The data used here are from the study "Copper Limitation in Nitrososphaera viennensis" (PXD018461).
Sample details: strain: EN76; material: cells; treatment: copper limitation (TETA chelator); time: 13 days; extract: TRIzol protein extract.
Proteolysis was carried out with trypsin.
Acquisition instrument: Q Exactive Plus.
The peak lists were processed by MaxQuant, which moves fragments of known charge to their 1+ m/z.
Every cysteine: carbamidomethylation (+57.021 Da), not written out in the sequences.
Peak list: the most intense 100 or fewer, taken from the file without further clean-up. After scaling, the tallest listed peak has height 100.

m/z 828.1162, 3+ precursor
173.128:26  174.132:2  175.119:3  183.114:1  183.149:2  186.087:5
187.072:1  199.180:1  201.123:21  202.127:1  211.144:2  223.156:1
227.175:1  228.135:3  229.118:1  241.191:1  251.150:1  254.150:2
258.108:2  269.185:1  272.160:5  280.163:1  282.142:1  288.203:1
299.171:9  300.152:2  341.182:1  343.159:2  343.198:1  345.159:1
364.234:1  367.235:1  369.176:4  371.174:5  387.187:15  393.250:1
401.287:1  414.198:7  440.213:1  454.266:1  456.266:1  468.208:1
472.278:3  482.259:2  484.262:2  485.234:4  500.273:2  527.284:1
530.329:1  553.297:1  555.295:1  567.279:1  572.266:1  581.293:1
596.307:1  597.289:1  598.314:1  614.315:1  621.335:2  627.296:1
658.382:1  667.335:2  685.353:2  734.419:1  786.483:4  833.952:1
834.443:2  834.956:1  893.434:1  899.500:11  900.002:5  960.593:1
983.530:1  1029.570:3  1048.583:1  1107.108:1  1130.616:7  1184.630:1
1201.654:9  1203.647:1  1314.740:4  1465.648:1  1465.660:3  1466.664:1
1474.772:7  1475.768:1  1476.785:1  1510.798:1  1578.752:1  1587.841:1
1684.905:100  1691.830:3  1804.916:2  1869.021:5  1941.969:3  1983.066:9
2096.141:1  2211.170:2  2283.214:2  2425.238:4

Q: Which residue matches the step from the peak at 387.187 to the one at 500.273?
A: The interval measures 113.086 and matches leucine or isoleucine (L/I), residue mass 113.084.

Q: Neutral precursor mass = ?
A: The m/z less the proton mass (1.00728), all multiplied by 3, is 2481.327 Da.

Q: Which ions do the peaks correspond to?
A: 175.12 = y_1 +R, 288.20 = y_2 +I, 401.29 = y_3 +I, 530.33 = y_4 +E, 658.38 = y_5 +Q, 786.48 = y_6 +K, 1029.57 = y_8 +QD, 1130.62 = y_9 +T, 1201.65 = y_10 +A, 1314.74 = y_11 +I, 1474.77 = y_12 +C, 1587.84 = y_13 +L, 1684.91 = y_14 +P, 899.50 = y_15^2 +I, 1869.02 = y_16 +A, 1983.07 = y_17 +N, 2096.14 = y_18 +I, 1048.58 = y_18^2, 2211.17 = y_19 +D, 201.12 = b_2 +SL, 272.16 = b_3 +A, 387.19 = b_4 +D, 500.27 = b_5 +I, 614.32 = b_6 +N, 685.35 = b_7 +A, 1184.63 = y_10-17, 833.95 = y_14-18^2, 834.44 = y_14-17^2, 983.53 = y_17-17^2, 183.11 = b_2-18, 254.15 = b_3-18, 369.18 = b_4-18, 482.26 = b_5-18, 596.31 = b_6-18, 597.29 = b_6-17, 667.34 = b_7-18, 173.13 = a_2, 472.28 = a_5, 183.15 = int IP-28, 186.09 = int NA, 187.07 = int AD, 199.18 = int II-28, 211.14 = int IP, 227.18 = int II, 228.14 = int IN, 229.12 = int DI, 258.11 = int QE, 299.17 = int INA, 343.16 = int DIN, 345.16 = int CIA, 371.17 = int PLC, 414.20 = int ADIN, 484.26 = int IPLC, 555.30 = int PLCIA, 174.13 = a_2+i, 202.13 = b_2+i, 900.00 = y_15^2+i, 1475.77 = y_12+i

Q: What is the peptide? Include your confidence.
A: SLADINAIPLCIATQDKQEIIR
Conf.: almost certain, 99%

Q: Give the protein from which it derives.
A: NAD(P)-dependent malic enzyme (ytsJ, A0A060HL99), residues 102 to 123.

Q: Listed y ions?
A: y1, y2, y3, y4, y5, y6, y8, y9, y10, y11, y12, y13, y14, y15, y16, y17, y18 and y19.